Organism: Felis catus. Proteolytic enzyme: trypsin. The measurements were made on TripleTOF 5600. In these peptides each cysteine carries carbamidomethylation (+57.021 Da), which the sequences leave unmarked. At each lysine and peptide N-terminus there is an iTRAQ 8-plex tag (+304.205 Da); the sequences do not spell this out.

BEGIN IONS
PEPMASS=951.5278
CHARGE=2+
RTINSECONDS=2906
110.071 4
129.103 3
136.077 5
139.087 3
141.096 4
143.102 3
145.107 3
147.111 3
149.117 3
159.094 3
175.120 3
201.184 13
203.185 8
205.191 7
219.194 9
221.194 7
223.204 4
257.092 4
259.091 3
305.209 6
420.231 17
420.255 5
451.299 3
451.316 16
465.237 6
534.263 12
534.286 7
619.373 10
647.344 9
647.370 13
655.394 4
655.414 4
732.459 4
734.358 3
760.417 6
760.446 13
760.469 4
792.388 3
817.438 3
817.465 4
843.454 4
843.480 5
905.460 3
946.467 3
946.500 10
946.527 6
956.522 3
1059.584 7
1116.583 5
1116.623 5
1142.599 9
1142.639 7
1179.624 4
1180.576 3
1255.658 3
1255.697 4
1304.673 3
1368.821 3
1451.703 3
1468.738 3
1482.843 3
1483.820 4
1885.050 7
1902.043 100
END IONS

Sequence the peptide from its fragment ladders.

The precursor's neutral mass is 1901.041 Da, given m/z 951.5278 and charge 2+.

Stepping through the y ions from the C-terminus, beginning from water plus a proton (19.018):
y1 451.316: +432.298 = K(+304.21)
y3 655.414: +204.098 = possibly F + G
y5 843.480: +188.066 = possibly G + M, or S + T
y 1255.697: +412.217 = an open gap
y 1482.843: +227.146 = possibly A + R, or L/I + N, or Q + V
From the last y ion up to MH+: 419.21 = D with the terminal +304.21

From the N-terminus, the b series, with one proton (1.007) as its origin:
b1 420.231: +419.224 = D with the terminal +304.21
b2 534.286: +114.055 = N
b3 647.370: +113.084 = L/I
b4 760.446: +113.076 = L/I
b5 817.465: +57.019 = G
b6 946.527: +129.062 = E
b8 1116.623: +170.096 = possibly A + V, or G + L/I
b10 1304.673: +188.050 = possibly G + M
Subtracting water and the last b ion from MH+: 579.36 = possibly F + K(+304.21)

The complement of y 843.480 lies 113.05 from b 946.527: L/I
The complement of y 843.480 lies 57.05 from b 1116.623: G
The complement of y 655.414 lies 131.02 from b 1116.623: M
The complement of y 655.414 lies 57.03 from b 1304.673: G
The complement of y 451.316 lies 147.07 from b 1304.673: F

The peptide that matches is DNLLGELGMGFK, with a calculated mass of 1901.054 Da. Note that the steps do not separate L from I.

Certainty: firm
Marked peaks: {"y1": 451.316, "y3": 655.414, "y5": 843.480, "y8": 1142.599, "y9": 1255.697, "y11": 1482.843, "b1": 420.231, "b2": 534.286, "b3": 647.370, "b4": 760.446, "b5": 817.465, "b6": 946.527, "b7": 1059.584, "b8": 1116.623, "b10": 1304.673, "a3": 619.373, "precursor": 1902.043, "whole tag": 305.209}